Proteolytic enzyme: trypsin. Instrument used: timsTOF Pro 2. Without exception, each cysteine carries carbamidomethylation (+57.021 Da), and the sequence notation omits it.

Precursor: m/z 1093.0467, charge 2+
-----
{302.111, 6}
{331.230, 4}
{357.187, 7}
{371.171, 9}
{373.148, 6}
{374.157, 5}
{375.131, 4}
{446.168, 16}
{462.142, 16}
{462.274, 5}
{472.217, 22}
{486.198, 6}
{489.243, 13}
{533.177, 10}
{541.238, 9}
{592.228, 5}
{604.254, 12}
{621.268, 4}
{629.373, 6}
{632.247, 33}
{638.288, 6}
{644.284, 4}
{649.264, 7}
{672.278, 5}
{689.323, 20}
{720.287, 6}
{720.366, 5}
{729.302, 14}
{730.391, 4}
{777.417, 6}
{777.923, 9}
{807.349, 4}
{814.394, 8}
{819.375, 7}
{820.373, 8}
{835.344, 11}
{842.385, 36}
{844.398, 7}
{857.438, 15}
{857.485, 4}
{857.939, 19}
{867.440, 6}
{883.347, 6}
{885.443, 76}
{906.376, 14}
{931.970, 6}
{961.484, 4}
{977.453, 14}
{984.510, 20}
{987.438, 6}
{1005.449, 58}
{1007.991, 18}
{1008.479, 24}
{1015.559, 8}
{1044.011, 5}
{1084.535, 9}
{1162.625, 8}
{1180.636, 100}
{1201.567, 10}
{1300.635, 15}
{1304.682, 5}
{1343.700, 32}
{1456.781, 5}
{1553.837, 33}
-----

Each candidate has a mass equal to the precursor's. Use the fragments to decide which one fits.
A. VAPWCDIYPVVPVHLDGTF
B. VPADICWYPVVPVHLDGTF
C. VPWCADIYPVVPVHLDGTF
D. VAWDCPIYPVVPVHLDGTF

Best fit: D
b and y ions matched in the spectrum: 12 for A, 9 for B, 11 for C and 18 for D.

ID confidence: confident, 99%
Fragment annotation: int. WD at 302.111 | b3 at 357.187 | int. CPI at 371.171 | int. AWD at 373.148 | int. WDC at 462.142 | b4 at 472.217 | int. DCPI at 486.198 | int. AWDC at 533.177 | a5 at 604.254 | int. PVVPVH at 629.373 | b5 at 632.247 | y6 at 689.323 | b6 at 729.302 | y14^2 at 777.417 | y14^2 13C at 777.923 | a7 at 814.394 | b7 at 842.385 | y15^2 at 857.438 | y15^2 13C at 857.939 | y8-18 at 867.440 | y8 at 885.443 | a8 at 977.453 | y9 at 984.510 | b8-18 at 987.438 | b8 at 1005.449 | y17^2 at 1007.991 | prec-17^2 at 1084.535 | y11-18 at 1162.625 | y11 at 1180.636 | b10 at 1201.567 | b11 at 1300.635 | y12 at 1343.700 | y13 at 1456.781 | y14 at 1553.837